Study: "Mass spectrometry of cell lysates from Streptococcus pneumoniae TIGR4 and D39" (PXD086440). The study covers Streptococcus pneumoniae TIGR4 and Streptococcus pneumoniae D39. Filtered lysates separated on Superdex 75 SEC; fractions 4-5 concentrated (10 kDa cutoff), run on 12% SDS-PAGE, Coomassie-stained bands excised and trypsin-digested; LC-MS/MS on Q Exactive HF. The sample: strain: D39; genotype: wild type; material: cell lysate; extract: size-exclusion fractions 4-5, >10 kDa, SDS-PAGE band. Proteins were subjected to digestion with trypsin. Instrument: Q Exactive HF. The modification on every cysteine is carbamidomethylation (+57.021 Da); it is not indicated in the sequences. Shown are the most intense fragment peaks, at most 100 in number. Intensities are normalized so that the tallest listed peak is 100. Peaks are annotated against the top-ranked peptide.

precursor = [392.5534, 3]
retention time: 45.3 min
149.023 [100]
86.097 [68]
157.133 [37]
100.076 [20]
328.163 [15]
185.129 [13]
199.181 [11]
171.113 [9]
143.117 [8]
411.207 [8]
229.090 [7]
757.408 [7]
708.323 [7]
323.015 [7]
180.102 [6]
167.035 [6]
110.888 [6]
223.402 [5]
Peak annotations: 86.097 -> immonium L/I, 157.133 -> a2, 185.129 -> b2, 411.207 -> y6^2, 708.323 -> y5
Interpretation: ALVALEEM[Oxidation]RK, 90%
Formula: C50H90N14O16S
Calculated monoisotopic mass: 1174.6380 Da
Error: +0.3 ppm
Cleavages seen: 3 of 9
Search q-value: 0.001
Protein match: Aldehyde-alcohol dehydrogenase (adhE, A0A0H2ZM56)
Location: 27-36
Measured neutral mass: 1174.638 Da